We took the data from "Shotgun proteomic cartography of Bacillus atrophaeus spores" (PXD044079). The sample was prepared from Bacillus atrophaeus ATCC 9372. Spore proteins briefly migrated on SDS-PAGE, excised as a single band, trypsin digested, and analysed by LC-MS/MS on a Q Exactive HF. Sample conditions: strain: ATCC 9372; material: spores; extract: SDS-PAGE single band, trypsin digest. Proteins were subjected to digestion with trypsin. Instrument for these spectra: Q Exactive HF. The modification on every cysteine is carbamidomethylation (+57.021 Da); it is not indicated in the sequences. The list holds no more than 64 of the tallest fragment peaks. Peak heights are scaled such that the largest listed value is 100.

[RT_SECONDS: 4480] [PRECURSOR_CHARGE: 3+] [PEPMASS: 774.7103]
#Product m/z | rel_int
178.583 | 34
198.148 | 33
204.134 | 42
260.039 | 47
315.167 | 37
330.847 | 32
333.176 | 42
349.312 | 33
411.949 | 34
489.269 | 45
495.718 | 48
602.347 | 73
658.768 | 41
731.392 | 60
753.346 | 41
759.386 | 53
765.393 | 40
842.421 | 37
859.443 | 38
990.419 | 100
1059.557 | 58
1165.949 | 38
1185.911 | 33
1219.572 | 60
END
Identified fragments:
m/z 204.13: y2
m/z 333.18: y3
m/z 489.27: y5
m/z 602.35: y6
m/z 731.39: y7
m/z 859.44: y8
m/z 1059.56: y10
m/z 990.42: b9
m/z 495.72: b9++
m/z 315.17: y3-H2O
m/z 842.42: y8-NH3
Possible sequences: {"LRGEESNGM(+15.99)ICSLQELGVEGK": "fairly high, 90%"}
PTMs: oxidation on M9
Molecular formula: C94H160N28O36S2
Calculated monoisotopic mass: 2321.0991 Da
Error: +4.3 ppm
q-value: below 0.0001
Organism: Bacillus atrophaeus
Observed mass: 2321.109 Da
Order not fixed by the main ion series: L1-M9, I10-C11, S12-L13, G17-V18, G20-K21